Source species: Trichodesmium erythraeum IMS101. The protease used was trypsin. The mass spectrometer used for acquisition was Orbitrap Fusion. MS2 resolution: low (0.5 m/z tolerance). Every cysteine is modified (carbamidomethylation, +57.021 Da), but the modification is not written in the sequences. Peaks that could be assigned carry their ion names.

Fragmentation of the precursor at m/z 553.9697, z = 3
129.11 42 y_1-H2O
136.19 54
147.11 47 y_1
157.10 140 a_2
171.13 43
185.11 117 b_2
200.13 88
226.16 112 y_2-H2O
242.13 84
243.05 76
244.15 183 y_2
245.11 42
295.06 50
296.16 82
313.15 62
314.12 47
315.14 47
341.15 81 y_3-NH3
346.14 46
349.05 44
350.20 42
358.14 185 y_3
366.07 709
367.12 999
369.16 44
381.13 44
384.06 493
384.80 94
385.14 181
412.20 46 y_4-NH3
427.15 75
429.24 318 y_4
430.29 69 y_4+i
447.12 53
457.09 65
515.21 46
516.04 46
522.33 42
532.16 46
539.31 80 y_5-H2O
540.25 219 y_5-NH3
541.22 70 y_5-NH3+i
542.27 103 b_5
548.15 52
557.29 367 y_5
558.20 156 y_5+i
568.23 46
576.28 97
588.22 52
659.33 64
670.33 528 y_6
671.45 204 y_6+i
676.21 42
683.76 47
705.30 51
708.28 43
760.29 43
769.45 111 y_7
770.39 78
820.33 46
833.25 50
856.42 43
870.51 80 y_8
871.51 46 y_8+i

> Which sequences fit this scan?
{"LAIEDFTTVIQANPK": 0.99}

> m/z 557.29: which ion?
The ion y_5 accounts for m/z 557.29: the last 5 residues (QANPK), charge 1+.

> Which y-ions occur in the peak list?
y1, y2, y3, y4, y5, y6, y7 and y8.